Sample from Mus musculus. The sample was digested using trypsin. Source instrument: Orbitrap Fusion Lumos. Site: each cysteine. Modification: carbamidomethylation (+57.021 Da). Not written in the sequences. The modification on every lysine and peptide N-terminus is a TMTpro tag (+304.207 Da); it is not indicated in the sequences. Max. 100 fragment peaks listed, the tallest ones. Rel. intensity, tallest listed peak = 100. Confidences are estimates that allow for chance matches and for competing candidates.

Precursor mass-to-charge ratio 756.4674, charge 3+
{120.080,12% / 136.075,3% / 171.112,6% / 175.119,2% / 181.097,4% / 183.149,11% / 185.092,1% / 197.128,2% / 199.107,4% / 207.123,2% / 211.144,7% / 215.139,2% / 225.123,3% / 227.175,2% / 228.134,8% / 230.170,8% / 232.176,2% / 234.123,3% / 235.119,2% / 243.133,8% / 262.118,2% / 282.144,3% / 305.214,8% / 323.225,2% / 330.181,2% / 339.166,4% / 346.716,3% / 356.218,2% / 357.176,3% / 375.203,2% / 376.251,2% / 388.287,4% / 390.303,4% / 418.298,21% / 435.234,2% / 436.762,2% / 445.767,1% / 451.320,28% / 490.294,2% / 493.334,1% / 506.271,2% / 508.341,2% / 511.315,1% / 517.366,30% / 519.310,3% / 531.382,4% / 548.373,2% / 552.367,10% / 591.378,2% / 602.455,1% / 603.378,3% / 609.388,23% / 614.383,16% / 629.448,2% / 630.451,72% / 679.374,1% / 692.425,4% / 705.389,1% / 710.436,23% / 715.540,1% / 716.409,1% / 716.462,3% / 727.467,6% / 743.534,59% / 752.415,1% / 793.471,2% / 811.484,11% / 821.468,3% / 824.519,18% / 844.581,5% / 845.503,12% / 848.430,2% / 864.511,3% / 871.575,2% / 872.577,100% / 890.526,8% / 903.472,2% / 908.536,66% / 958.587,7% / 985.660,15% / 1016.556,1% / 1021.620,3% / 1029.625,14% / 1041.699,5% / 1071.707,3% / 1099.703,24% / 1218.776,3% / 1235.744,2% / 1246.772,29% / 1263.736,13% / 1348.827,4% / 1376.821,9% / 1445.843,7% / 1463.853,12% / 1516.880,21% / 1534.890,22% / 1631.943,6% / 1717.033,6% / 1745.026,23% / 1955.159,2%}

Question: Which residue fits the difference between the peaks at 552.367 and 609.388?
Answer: The step is 57.021; glycine (G) has residue mass 57.021 and matches it.

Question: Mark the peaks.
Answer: [(120.080, "immonium F"), (171.112, "internal PT-28"), (181.097, "internal PT-18"), (183.149, "internal LP-28"), (199.107, "internal PT"), (211.144, "internal LP"), (215.139, "internal LE-28"), (225.123, "internal LE-18"), (227.175, "internal LL"), (228.134, "internal LN"), (234.123, "internal NF-28"), (243.133, "internal LE"), (262.118, "internal NF"), (305.214, "cleaved tag"), (339.166, "internal ELN-18"), (346.716, "y4-18(2+)"), (356.218, "internal LLE"), (357.176, "internal ELN"), (375.203, "internal LNF"), (390.303, "a1"), (418.298, "b1"), (445.767, "y6-18(2+)"), (451.320, "y1"), (511.315, "y7(2+)"), (517.366, "b2"), (552.367, "y2"), (591.378, "y3-18"), (602.455, "a3"), (609.388, "y3"), (630.451, "b3"), (692.425, "y4-18"), (710.436, "y4"), (715.540, "a4"), (743.534, "b4"), (793.471, "y5-18"), (811.484, "y5"), (844.581, "a5"), (872.577, "b5"), (890.526, "y6-18"), (908.536, "y6"), (985.660, "b6"), (1021.620, "y7"), (1071.707, "a7"), (1099.703, "b7"), (1218.776, "a8"), (1246.772, "b8")]

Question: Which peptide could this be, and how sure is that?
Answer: LVLLELNFLPTTGTK, confident, 99%

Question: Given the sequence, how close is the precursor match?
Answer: m/z (calc) = 756.4672; error = +0.3 ppm.

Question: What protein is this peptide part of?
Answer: 26S proteasome non-ATPase regulatory subunit 8 (Psmd8, Q9CX56), residues 124 to 138.

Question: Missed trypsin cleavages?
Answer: None were missed.